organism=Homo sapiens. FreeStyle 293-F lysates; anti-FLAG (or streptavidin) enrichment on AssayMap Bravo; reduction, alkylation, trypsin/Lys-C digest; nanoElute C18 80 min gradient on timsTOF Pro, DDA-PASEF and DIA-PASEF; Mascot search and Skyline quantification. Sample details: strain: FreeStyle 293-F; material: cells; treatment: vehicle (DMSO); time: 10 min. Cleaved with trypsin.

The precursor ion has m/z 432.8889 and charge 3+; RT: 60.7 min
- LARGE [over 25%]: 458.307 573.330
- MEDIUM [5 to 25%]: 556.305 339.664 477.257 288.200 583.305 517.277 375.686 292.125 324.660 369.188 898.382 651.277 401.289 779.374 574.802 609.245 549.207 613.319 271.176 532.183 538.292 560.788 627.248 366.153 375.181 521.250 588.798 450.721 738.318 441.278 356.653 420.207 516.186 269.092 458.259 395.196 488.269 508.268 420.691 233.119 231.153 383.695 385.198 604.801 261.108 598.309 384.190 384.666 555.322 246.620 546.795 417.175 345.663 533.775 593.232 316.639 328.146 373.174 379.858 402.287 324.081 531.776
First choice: [+57.0215]-MSFVESTAVLR
Match probability: 0.50
Explained peaks:
271.176: y2-NH3
288.200: y2
441.278: y4-NH3
458.307: y4
651.277: b5
738.318: b6